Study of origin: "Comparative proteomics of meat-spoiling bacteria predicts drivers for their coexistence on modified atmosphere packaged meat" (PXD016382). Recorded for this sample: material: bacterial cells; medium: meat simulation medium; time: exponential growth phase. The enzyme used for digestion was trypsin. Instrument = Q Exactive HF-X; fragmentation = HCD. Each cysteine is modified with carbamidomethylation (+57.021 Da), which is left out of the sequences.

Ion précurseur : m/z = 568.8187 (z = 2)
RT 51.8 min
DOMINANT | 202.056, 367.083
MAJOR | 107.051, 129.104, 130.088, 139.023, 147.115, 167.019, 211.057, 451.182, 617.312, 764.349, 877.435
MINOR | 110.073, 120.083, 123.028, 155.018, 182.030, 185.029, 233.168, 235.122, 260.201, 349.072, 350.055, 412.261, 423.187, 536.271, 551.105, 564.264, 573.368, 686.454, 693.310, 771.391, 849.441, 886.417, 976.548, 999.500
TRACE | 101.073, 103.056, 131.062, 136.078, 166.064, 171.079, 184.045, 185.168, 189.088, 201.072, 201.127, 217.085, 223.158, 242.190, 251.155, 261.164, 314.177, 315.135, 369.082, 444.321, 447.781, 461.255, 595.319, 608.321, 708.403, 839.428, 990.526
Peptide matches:
1) [-17.0265]-QMAHIEAIIK	0.99
Precursor error: +14.8 ppm; Bond coverage: 8 of 9; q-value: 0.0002; Source protein: Signal recognition particle protein (ffh, A0A1D2K7G6); Location: 372-381; Observed mass: 1135.623 Da
Identified fragments:
* 764.349 = b(7)
* 147.115 = y(1)
* 877.435 = b(8)
* 451.182 = b(4)
* 130.088 = y(1)-NH3
* 129.104 = y(1)-H2O
* 260.201 = y(2)
* 693.310 = b(6)
* 110.073 = H immonium
* 423.187 = a(4)
* 686.454 = y(6)
* 412.261 = y(7)++
* 564.264 = b(5)
* 573.368 = y(5)
* 536.271 = a(5)
* 849.441 = a(8)
* 314.177 = int IEA
* 101.073 = Q immonium
* 447.781 = y(8)++
* 990.526 = b(9)
* 444.321 = y(4)
* 242.190 = y(2)-H2O